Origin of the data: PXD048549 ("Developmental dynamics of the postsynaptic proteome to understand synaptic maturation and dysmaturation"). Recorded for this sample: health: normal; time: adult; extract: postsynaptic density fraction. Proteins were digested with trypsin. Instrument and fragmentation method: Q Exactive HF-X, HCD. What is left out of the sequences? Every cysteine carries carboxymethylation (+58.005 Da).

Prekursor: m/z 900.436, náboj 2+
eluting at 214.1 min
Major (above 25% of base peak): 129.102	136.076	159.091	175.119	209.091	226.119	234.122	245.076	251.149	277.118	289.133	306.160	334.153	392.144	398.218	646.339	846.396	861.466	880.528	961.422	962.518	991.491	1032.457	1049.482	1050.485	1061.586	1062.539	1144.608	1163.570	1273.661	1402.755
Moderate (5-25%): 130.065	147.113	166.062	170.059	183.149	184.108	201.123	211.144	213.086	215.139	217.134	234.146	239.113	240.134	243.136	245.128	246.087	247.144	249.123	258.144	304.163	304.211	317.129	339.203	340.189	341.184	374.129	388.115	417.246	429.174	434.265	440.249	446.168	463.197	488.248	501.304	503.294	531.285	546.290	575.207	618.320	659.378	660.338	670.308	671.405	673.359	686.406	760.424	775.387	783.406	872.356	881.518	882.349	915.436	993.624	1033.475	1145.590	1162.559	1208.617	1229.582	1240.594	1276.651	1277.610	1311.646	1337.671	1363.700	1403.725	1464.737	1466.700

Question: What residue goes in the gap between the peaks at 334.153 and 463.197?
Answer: A gap of 129.044 fits glutamate (E), residue mass 129.043.

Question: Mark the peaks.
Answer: 175.119 [y1 +R], 304.163 [y2 +E], 417.246 [y3 +L], 546.290 [y4 +E], 659.378 [y5 +L], 760.424 [y6 +T], 861.466 [y7 +T], 962.518 [y8 +T], 1061.586 [y9 +V], 531.285 [y9++], 1208.617 [y10 +M[+15.9949]], 1337.671 [y11 +E], 1466.700 [y12 +E], 334.153 [b2 +WF], 463.197 [b3 +E], 1273.661 [y11-CH4SO], 660.338 [y11-H2O++], 306.160 [a2], 159.091 [W immonium]

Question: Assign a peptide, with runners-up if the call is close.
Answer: WFEEM[+15.9949]VTTTLELER
Reliability: 0.90

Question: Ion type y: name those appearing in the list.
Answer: y1, y2, y3, y4, y5, y6, y7, y8, y9, y10, y11 and y12.

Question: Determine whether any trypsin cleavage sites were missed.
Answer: Count: 0.

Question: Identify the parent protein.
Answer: Growth arrest-specific protein 7 (Gas7, Q60780, Mus musculus), residues 342 to 355 (other genes whose proteins hold it: 1).

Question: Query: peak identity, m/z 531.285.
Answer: The m/z 531.285 peak is y9++, meaning the last 9 residues (VTTTLELER), charge 2+.